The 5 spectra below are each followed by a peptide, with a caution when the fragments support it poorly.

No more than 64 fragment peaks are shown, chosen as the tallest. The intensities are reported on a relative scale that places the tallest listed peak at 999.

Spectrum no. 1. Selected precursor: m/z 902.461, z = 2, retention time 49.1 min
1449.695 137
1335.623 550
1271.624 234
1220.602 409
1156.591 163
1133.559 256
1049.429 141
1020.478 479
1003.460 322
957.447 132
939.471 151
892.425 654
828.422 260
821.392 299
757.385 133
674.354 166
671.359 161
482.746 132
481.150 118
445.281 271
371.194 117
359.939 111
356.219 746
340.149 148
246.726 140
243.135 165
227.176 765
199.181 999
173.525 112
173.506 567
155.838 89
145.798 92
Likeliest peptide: IIEIDSLQAM(+15.99)NDGLQK, 99%
Mods: oxidation on M10
Chemical formula: C76H130N20O28S
Cleavages seen: 10 of 15
Observed mass: 1802.907 Da
Stretches of unproven order: N11-D12, G13-K16
Marked peaks:
445.281,y4
674.354,y6
821.392,y7
892.425,y8
1020.478,y9
1133.559,y10
1220.602,y11
1335.623,y12
227.176,b2
356.219,b3
671.359,b6
757.385,y7-64
828.422,y8-64
1003.460,y9-17
1271.624,y12-64
199.181,a2
243.135,IE internal

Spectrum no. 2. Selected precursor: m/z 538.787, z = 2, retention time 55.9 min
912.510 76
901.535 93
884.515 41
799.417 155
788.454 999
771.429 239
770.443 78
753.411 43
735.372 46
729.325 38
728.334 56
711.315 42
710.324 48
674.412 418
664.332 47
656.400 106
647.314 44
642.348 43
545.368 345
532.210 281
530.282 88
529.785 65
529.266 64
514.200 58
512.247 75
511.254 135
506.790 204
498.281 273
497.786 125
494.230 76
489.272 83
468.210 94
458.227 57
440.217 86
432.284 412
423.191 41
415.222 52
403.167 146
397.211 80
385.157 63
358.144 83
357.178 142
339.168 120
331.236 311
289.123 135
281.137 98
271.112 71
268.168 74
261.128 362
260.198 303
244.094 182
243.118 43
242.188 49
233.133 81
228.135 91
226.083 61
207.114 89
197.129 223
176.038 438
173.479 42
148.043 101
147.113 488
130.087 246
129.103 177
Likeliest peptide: (+27.99)-M(+15.99)INELTALK, 90%
Mods: formylation on the N-terminus and oxidation on M1
Chemical formula: C46H81N11O16S
Cleavages seen: 8 of 8
Observed mass: 1075.559 Da
Stretches of unproven order: none
Marked peaks:
147.113,y1
260.198,y2
331.236,y3
432.284,y4
545.368,y5
674.412,y6
788.454,y7
901.535,y8
176.038,b1
289.123,b2
403.167,b3
532.210,b4
129.103,y1-18
130.087,y1-17
242.188,y2-18
656.400,y6-18
770.443,y7-18
771.429,y7-17
884.515,y8-17
271.112,b2-18
339.168,b3-64
385.157,b3-18
468.210,b4-64
514.200,b4-18
728.334,b6-18
148.043,a1
261.128,a2
506.790,precursor-64^2
529.785,precursor-18^2
226.083,NE-18 internal
228.135,IN internal
244.094,NE internal
357.178,INE internal
415.222,ELTA internal
458.227,NELT internal

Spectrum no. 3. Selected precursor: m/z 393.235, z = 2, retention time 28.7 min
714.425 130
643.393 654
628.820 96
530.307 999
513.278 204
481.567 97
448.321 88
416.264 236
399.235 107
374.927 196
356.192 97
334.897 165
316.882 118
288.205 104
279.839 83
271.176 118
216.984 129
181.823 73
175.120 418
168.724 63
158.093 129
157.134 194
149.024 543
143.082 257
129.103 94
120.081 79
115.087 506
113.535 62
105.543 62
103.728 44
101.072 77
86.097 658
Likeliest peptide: AALNQLR, 99%
Mods: none
Chemical formula: C33H60N12O10
Cleavages seen: 6 of 6
Observed mass: 784.455 Da
Stretches of unproven order: none
Marked peaks:
175.120,y1
288.205,y2
416.264,y3
530.307,y4
643.393,y5
714.425,y6
143.082,b2
158.093,y1-17
271.176,y2-17
399.235,y3-17
513.278,y4-17
115.087,a2
356.192,LNQ internal
86.097,imm L/I
101.072,imm Q

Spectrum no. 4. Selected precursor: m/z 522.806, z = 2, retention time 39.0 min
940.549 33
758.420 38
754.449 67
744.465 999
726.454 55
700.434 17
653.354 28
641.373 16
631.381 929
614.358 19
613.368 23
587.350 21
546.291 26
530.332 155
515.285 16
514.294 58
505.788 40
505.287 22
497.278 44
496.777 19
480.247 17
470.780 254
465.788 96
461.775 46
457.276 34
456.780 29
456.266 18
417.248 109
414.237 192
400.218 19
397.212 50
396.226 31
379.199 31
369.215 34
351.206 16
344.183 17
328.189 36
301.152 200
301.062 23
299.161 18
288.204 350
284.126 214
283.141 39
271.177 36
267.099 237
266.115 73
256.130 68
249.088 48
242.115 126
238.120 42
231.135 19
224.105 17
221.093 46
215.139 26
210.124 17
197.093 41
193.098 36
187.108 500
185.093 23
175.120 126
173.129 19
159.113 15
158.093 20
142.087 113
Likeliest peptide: NK(+58.01)LTIEIR, 75%
Observed mass: 1043.597 Da
Marked peaks:
175.120,y1
288.204,y2
417.248,y3
530.332,y4
631.381,y5
744.465,y6
465.788,y7^2
301.152,b2
414.237,b3
515.285,b4
158.093,y1-17
271.177,y2-17
400.218,y3-17
613.368,y5-18
614.358,y5-17
726.454,y6-18
456.780,y7-18^2
457.276,y7-17^2
283.141,b2-18
284.126,b2-17
396.226,b3-18
397.212,b3-17
497.278,b4-18
514.294,precursor-17^2
215.139,LT internal
344.183,TIE internal

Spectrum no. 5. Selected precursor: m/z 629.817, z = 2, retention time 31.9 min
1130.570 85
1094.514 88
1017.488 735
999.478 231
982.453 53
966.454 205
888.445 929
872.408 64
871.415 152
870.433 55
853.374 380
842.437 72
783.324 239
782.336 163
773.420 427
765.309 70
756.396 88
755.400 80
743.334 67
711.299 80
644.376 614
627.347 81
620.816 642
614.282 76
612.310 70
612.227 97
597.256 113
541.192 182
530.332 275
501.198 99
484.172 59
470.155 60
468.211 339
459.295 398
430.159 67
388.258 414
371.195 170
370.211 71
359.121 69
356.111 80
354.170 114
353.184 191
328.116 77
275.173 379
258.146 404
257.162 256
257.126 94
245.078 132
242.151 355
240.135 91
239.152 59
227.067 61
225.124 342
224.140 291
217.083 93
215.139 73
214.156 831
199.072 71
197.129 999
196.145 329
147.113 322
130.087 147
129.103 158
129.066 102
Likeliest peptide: QLEN(+0.98)ENAALQK, 99%
Mods: deamidation on N4
Chemical formula: C52H87N15O21
Cleavages seen: 10 of 10
Observed mass: 1257.619 Da
Stretches of unproven order: none
Marked peaks:
147.113,y1
275.173,y2
388.258,y3
459.295,y4
530.332,y5
644.376,y6
773.420,y7
888.445,y8
1017.488,y9
1130.570,y10
242.151,b2
371.195,b3
129.103,y1-18
130.087,y1-17
257.162,y2-18
258.146,y2-17
627.347,y6-17
756.396,y7-17
870.433,y8-18
871.415,y8-17
999.478,y9-18
224.140,b2-18
225.124,b2-17
353.184,b3-18
354.170,b3-17
468.211,b4-18
597.256,b5-18
711.299,b6-18
782.336,b7-18
783.324,b7-17
853.374,b8-18
966.454,b9-18
1094.514,b10-18
214.156,a2
620.816,precursor-18^2
217.083,EN(+0.98)-28 internal
227.067,EN(+0.98)-18 internal
245.078,EN(+0.98) internal
257.126,NAA internal
359.121,N(+0.98)EN internal
370.211,NAAL internal
430.159,N(+0.98)ENA internal

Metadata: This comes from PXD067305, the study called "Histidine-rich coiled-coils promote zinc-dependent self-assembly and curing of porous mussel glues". Sampled organism(s): Mytilus edulis. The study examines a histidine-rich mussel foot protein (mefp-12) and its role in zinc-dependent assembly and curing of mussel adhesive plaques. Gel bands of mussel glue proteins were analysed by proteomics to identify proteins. Digestion: trypsin. Analysis was carried out on Orbitrap Fusion.